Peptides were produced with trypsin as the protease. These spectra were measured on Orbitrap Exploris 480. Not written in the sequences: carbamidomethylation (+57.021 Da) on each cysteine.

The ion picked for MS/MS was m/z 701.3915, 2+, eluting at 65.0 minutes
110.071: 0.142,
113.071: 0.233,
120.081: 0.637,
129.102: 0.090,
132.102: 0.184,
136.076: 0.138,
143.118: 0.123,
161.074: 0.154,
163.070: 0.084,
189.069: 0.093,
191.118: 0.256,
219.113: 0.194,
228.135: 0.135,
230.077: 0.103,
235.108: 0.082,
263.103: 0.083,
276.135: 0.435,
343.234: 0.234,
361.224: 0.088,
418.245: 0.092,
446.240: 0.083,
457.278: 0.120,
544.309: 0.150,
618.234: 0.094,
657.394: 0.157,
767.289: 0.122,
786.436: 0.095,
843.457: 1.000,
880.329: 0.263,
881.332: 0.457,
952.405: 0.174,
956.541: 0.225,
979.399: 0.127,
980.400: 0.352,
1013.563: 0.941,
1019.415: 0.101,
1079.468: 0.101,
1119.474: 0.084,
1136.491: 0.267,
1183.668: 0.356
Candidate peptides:
1. AFGLGIGEISNPVK (confidence 0.99)
Chemical formula: C64H104N16O19; Calculated mass: 1400.7664 Da; Precursor mass error: +1.5 ppm; Intensity explained: 59%; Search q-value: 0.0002
Fragment matches: 120.08 = imm(F), 129.10 = y1-H2O+, 191.12 = a2+, 219.11 = b2+, 228.14 = internal-GLG, 276.14 = b3+, 343.23 = y3+, 418.25 = a5+, 446.24 = b5+, 457.28 = y4+, 544.31 = y5+, 657.39 = y6+, 786.44 = y7+, 843.46 = y8+, 956.54 = y9+, 1013.56 = y10+, 1183.67 = y12+